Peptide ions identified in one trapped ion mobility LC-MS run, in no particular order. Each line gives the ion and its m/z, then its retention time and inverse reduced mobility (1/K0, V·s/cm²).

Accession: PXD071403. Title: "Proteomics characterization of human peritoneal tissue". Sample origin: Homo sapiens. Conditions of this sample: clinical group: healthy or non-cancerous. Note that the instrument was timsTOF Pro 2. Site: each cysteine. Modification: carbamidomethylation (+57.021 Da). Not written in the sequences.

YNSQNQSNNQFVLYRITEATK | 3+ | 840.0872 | 24.8 min | 0.918
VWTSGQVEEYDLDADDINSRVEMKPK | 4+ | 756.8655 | 24.0 min | 0.924
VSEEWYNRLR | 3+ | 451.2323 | 15.9 min | 0.725
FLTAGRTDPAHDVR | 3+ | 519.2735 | 8.7 min | 0.805
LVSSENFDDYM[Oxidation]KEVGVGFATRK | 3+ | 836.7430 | 22.6 min | 1.053